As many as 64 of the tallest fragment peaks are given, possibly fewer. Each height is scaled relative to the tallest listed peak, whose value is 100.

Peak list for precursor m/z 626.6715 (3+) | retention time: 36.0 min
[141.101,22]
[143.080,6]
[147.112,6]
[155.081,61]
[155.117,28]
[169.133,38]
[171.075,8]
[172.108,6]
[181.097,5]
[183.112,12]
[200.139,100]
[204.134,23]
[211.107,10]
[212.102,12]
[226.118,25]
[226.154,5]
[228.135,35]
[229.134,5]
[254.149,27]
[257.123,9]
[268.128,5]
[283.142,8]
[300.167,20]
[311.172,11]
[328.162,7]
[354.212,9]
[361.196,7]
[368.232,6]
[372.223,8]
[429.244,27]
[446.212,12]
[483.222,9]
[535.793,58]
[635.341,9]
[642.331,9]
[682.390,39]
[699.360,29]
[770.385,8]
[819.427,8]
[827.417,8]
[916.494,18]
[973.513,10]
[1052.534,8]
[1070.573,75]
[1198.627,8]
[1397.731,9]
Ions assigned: 147.112 is y1 +K | 204.134 is y2 +G | 372.223 is y4 +PA | 429.244 is y5 +G | 682.390 is y8 +GPV | 916.494 is y10 +PH | 973.513 is y11 +G | 1070.573 is y12 +P | 535.793 is y12++ | 1198.627 is y14 +GA | 635.341 is y15++ +A | 1397.731 is y17 +GA | 699.360 is y17++ | 228.135 is b2 +NI | 354.212 is y4-H2O | 211.107 is b2-NH3 | 268.128 is b3-NH3 | 200.139 is a2 | 143.080 is int AA | 155.081 is int GP | 226.118 is int GAP | 254.149 is int GPV | 257.123 is int GAAG | 311.172 is int GPVG | 446.212 is int PGPHG
Suggested sequence: NIGPVGAAGAPGPHGPVGPAGK, 0.99
Mods: none; Formula: C83H132N26O24; Share of listed intensity explained: 72%; Bonds covered: 12 of 21; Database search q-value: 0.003; From protein: Collagen alpha-2(I) chain (COL1A2, P08123); Residues: 953-974; Protein's organism: Homo sapiens; Peptide ends: one end was not made by the enzyme

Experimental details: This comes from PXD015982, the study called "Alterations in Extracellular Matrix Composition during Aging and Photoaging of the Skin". The sample comes from Homo sapiens. Sample details: material: skin, forearm (sun-exposed); extract: insoluble ECM fraction (CNBr digest). Proteins were digested with trypsin. Spectra were acquired on LTQ Orbitrap Velos.